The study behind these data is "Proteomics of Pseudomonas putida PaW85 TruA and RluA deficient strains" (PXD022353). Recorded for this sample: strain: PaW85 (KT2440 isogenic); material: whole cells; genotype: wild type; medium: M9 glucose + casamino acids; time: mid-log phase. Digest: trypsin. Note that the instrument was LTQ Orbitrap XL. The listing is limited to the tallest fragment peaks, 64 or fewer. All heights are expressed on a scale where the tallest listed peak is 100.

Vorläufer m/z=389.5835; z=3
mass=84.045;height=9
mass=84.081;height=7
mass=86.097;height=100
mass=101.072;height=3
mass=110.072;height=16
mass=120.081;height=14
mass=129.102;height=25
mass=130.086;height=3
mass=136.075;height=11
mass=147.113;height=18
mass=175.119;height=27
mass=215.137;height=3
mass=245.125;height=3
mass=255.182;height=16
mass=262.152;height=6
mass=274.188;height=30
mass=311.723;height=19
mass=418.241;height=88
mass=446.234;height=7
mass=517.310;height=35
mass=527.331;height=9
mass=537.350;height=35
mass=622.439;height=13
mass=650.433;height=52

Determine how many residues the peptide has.
The peptide is 11 residues long.

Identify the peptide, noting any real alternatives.
  LGRPLLVGVSR, 0.99

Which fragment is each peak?
86.097	L/I immonium
175.119	y1
245.125	y2-NH3
262.152	y2
418.241	y4
517.310	y5
527.331	y10++
537.350	b5
622.439	a6
650.433	b6

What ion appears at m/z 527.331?
m/z 527.331 = y10++; the last 10 residues (GRPLLVGVSR), charge 2+.

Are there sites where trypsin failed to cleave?
None.